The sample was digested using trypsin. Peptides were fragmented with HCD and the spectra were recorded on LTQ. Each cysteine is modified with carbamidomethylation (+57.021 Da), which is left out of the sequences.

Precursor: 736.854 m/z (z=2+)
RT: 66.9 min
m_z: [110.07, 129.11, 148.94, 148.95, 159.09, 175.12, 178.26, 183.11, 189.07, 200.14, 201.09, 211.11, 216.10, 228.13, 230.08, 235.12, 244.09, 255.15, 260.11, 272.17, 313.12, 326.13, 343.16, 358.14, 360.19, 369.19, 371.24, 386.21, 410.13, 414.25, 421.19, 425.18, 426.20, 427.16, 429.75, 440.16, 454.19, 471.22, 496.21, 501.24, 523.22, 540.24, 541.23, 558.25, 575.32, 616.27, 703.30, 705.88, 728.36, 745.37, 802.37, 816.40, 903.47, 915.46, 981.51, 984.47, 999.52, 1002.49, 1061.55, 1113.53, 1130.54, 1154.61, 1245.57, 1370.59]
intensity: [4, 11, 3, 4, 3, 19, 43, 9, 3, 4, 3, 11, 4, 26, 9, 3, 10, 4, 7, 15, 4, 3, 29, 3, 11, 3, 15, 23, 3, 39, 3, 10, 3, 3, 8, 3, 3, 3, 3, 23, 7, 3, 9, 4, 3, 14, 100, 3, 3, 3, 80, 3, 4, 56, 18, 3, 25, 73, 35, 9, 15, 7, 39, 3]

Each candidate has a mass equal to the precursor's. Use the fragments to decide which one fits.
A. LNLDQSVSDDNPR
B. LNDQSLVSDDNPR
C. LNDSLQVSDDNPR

Which one? B, LNDQSLVSDDNPR.

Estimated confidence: confident
Matched peaks: y1 at 175.12 | a2 at 200.14 | b2-17 at 211.11 | int. QS at 216.10 | b2 at 228.13 | int. ND at 230.08 | int. DQ at 244.09 | y2-17 at 255.15 | y2 at 272.17 | b3-17 at 326.13 | b3 at 343.16 | int. NDQ at 358.14 | y3-17 at 369.19 | y3 at 386.21 | b4-17 at 454.19 | b4 at 471.22 | y4 at 501.24 | b5-18 at 540.24 | b5-17 at 541.23 | b5 at 558.25 | y5 at 616.27 | y6 at 703.30 | y7 at 802.37 | y8 at 915.46 | y9-18 at 984.47 | y9 at 1002.49 | y10-17 at 1113.53 | y10 at 1130.54 | y11 at 1245.57